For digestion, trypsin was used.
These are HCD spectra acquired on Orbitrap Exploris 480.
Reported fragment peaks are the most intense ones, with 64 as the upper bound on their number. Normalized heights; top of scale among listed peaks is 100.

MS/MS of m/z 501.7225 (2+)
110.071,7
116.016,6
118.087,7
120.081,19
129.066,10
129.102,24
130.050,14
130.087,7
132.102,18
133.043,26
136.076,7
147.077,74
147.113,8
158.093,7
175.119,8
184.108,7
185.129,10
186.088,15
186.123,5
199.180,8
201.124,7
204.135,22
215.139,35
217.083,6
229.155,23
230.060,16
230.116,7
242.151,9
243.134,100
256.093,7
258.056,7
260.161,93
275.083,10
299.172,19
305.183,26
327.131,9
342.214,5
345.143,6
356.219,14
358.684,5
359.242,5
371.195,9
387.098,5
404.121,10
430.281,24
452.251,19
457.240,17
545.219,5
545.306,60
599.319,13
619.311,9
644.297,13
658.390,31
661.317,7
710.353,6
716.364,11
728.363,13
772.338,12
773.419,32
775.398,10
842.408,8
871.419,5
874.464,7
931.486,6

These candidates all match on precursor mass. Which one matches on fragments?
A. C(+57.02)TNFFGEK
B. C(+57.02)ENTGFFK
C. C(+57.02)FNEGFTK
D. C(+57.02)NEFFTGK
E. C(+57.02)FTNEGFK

Select D (C(+57.02)NEFFTGK). How many b and y ions match? 2 for A, 4 for B, 3 for C, 9 for D and 2 for E.

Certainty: 0.99
Interpreted peaks:
* 120.08 = imm(F)
* 129.10 = y1-H2O
* 130.09 = y1-NH3
* 133.04 = a1
* 147.11 = y1
* 186.12 = y2-H2O
* 204.14 = y2
* 258.06 = b2-NH3
* 275.08 = b2
* 305.18 = y3
* 387.10 = b3-NH3
* 404.12 = b3
* 452.25 = y4
* 599.32 = y5
* 710.35 = y6-H2O
* 728.36 = y6
* 842.41 = y7